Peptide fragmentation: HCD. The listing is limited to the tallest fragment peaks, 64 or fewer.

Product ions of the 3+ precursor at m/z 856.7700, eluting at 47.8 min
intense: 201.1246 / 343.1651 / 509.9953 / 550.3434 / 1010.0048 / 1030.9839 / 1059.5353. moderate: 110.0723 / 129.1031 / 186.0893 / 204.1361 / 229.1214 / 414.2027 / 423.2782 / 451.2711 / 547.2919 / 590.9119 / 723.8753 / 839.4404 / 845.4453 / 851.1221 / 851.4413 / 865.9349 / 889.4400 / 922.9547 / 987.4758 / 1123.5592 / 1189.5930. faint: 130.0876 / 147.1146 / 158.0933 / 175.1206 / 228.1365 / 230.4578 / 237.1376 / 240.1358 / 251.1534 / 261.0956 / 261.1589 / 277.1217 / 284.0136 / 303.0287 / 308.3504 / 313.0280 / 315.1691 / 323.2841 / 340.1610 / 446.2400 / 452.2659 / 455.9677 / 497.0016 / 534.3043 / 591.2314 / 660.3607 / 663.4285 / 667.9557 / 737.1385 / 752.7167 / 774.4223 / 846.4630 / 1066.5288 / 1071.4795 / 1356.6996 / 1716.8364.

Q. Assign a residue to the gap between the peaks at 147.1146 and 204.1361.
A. The interval measures 57.0215 and matches glycine (G), residue mass 57.0215.

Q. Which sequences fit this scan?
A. LSLHVLETNDEKDQTANLTNQGK
Probability correct: 90%
Other contenders: none

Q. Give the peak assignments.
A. 110.0723: imm. H; 129.1031: y1-H2O; 130.0876: y1-NH3; 147.1146: y1; 201.1246: b2; 204.1361: y2; 315.1691: y3-NH3; 423.2782: a4; 446.2400: y4; 451.2711: b4; 547.2919: y5; 550.3434: b5; 663.4285: b6; 723.8753: y13++; 774.4223: y7; 845.4453: y8; 889.4400: b16-NH3++; 1010.0048: y18++; 1059.5353: y19++; 1189.5930: y11

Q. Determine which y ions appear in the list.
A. y1, y2, y4, y5, y7, y8, y11, y13, y18 and y19.

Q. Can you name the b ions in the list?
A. b2, b4, b5 and b6.

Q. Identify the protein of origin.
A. Solute carrier organic anion transporter family member 1B1 (SLCO1B1, Q9Y6L6), residues 294 to 316.

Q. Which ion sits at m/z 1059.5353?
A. The signal at m/z 1059.5353 corresponds to y19++, namely the last 19 residues (VLETNDEKDQTANLTNQGK), charge 2+.